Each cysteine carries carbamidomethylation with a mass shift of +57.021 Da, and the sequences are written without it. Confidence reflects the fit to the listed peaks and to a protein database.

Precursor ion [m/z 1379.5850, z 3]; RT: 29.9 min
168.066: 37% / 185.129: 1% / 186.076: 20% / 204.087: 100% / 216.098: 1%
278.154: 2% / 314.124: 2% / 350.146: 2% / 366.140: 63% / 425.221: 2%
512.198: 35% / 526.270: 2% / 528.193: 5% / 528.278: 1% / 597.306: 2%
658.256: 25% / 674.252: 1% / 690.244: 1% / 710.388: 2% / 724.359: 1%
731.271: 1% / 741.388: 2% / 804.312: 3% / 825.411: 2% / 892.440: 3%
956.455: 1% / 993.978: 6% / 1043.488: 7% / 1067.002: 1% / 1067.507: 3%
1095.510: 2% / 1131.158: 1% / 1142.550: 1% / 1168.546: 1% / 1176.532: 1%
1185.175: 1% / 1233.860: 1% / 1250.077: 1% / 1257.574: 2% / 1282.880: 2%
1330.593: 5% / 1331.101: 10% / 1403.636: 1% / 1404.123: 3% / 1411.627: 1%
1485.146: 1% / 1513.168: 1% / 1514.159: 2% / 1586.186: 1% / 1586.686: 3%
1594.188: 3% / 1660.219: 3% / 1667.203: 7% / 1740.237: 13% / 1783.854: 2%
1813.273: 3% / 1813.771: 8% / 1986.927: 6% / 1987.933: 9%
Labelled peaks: y2 (278.154), y3 (425.221), y4 (526.270), y5 (597.306), y6 (710.388), y7 (825.411), y8 (956.455), y9 (1043.488), y10 (1142.550), b2 (185.129), b5 (528.278), b7 (741.388), b7-17 (724.359), HexNAc-2H2O oxonium (168.066), HexNAc-H2O oxonium (186.076), HexNAc oxonium (204.087), HexHexNAc oxonium (366.140), Hex2HexNAc oxonium (528.193), Y0(2+) (892.440), Y1(2+) (993.978), Y2(2+) (1095.510), Y3(2+) (1176.532), Y4(2+) (1257.574), Y0 (1783.854), Y1 (1986.927), internal SQ (216.098), Y1 isotope (1987.933)
Proposed peptides: {"ALSQQNVSMDLATFMK carrying about 2353 Da of N-glycan of unsettled composition": "probable"}
Precursor neutral mass: 4135.733 Da

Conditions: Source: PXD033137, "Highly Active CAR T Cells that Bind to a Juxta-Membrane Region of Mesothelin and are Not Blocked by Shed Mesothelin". The biological source of the sample is Homo sapiens. Sample details: extract: anti-MSLN affinity-purified shed MSLN, trypsin digest; fraction: fraction 5. Cleaved with trypsin. Spectrometer: Orbitrap Fusion.